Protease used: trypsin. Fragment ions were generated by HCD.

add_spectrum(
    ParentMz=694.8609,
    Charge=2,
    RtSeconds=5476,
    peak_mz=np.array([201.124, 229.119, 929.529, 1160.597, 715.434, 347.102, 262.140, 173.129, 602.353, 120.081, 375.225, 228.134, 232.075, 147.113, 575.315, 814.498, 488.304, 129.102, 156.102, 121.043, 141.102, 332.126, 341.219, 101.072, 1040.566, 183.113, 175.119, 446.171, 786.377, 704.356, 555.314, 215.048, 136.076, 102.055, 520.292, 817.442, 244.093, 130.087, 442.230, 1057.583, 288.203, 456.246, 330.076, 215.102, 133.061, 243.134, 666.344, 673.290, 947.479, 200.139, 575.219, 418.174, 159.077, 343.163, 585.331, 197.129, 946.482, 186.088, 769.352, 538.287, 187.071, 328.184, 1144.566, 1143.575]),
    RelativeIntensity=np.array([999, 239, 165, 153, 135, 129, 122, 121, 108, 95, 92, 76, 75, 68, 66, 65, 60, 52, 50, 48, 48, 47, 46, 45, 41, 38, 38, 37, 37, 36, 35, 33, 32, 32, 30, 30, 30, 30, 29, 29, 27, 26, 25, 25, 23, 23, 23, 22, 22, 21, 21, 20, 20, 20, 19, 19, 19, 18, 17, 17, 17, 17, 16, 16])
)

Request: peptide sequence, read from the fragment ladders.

The 2+ precursor ion, m/z 694.8609, has neutral mass 1387.707 Da.

y series (read from the C-terminus; start 19.018, water plus a proton):
y1 147.113: +128.095 = K
y2 262.140: +115.027 = D
y3 375.225: +113.085 = L/I
y4 488.304: +113.079 = L/I
y5 602.353: +114.049 = N
y6 715.434: +113.081 = L/I
y7 814.498: +99.064 = V
y8 929.529: +115.031 = D
y9 1057.583: +128.054 = Q
y10 1160.597: +103.014 = C
Subtracting the last y ion from MH+: 228.12 = a gap (could be D + L/I, or E + V, in either order)

Reading the b ions from the N-terminus, with a proton (1.007) as the start:
b2 229.119: +228.112 = a gap (could be D + L/I, or E + V, or M + P, in either order)
b3 332.126: +103.007 = C
b5 575.219: +243.093 = a gap (could be D + Q, or E + N, or G + W, in either order)

That gives <228.112>CQDVLNLLDK; these steps do not settle the rest. Mass does not tell L from I, so L stands for either.

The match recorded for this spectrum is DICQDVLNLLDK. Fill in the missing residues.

228.112 = DI (calculated 228.111)
Its calculated mass is 1387.702 Da, and the precursor gives 1387.707.

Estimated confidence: very strong
Fragment assignments: 101.072: imm(Q); 129.102: y1-H2O; 130.087: y1-NH3; 147.113: y1; 200.139: internal LN-CO; 201.124: a2; 215.102: internal DV; 228.134: internal LN; 229.119: b2; 232.075: internal CQ; 244.093: internal QD; 262.140: y2; 328.184: internal DVL; 332.126: b3; 341.219: internal LNL; 343.163: internal QDV; 347.102: internal CQD; 375.225: y3; 442.230: internal DVLN; 446.171: internal CQDV; 456.246: internal QDVL; 488.304: y4; 520.292: y9-H2O++; 575.219: b5; 585.331: y5-NH3; 602.353: y5; 715.434: y6; 769.352: b7-H2O; 814.498: y7; 929.529: y8; 1040.566: y9-NH3; 1057.583: y9; 1143.575: y10-NH3; 1160.597: y10